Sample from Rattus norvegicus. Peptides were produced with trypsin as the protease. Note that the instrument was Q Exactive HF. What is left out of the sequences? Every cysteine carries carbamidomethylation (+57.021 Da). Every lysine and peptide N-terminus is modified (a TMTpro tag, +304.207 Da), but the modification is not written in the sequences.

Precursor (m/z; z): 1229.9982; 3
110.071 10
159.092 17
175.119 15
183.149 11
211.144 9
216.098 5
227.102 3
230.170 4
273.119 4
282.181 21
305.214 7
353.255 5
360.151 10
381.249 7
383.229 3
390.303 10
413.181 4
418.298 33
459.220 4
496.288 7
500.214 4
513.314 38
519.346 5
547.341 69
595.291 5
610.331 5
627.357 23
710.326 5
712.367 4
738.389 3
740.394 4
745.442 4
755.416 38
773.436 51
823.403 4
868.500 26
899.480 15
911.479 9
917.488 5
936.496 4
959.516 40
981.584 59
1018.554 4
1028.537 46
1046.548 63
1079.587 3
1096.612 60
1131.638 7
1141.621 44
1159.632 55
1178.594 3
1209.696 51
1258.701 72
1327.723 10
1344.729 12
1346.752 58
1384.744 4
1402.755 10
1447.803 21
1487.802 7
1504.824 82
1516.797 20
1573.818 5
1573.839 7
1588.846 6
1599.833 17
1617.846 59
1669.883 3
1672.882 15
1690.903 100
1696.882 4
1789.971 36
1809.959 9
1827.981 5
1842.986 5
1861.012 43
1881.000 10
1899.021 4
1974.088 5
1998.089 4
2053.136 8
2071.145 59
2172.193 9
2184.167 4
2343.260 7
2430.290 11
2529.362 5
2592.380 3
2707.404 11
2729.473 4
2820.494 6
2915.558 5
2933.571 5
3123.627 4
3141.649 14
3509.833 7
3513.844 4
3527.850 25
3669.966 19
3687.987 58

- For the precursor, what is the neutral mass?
  Multiplying (m/z − 1.00728) by 3 gives a neutral mass of 3686.973 Da.

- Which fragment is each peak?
  * 1690.903 = y14
* 1504.824 = y13
* 1258.701 = b8
* 547.341 = b2
* 1046.548 = b6
* 1096.612 = y9
* 1617.846 = b12
* 981.584 = y8
* 2071.145 = y18
* 3687.987 = parent
* 1346.752 = y11
* 1159.632 = b7
* 773.436 = b4
* 1209.696 = y10
* 1028.537 = b6-H2O
* 1141.621 = b7-H2O
* 1861.012 = y16
* 959.516 = b5
* 513.314 = y4
* 755.416 = y6
* 1789.971 = y15
* 418.298 = b1
* 868.500 = y7
* 627.357 = y5
* 282.181 = PIA internal
* 1447.803 = y12
* 1516.797 = b11
* 1599.833 = b12-H2O
* 159.092 = imm W
* 1672.882 = y14-H2O
* 175.119 = y1
* 3141.649 = y28
* 2430.290 = y22
* 183.149 = PI-CO internal
* 2707.404 = b22
* 1327.723 = b9-H2O
* 110.071 = imm H
* 1881.000 = b15-H2O
* 360.151 = SGNT internal
* 1402.755 = b10
* 390.303 = a1
* 211.144 = PI internal
* 2172.193 = y19
* 1809.959 = b14-H2O
* 2053.136 = y18-H2O
* 2343.260 = y21
* 381.249 = PIAV internal
* 305.214 = intact tag
* 1487.802 = y13-NH3
* 1131.638 = a7
* 496.288 = y4-NH3
* 2820.494 = b23
* 2529.362 = y23
* 1827.981 = b14
* 216.098 = NT internal
* 610.331 = y5-NH3
* 2915.558 = y26
* 2933.571 = b24
* 1842.986 = y16-H2O
* 519.346 = a2
* 1974.088 = y17
* 1384.744 = b10-H2O
* 3123.627 = y28-H2O
* 1018.554 = a6
* 1696.882 = b13-H2O
* 273.119 = GNT internal
* 3513.844 = b29
* 500.214 = PEWS internal
* 1899.021 = b15
* 1998.089 = b16
* 413.181 = PEW internal
* 712.367 = PEWSIV internal
* 2184.167 = b17
* 2729.473 = y25
* 745.442 = a4
* 383.229 = TPIA internal
* 227.102 = EP internal
* 1079.587 = y9-NH3
* 2592.380 = b21
* 738.389 = y6-NH3

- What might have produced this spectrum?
  IEPEWSIVSGNTPIAVWGTHLDLIQNPQIR (prob. 99%)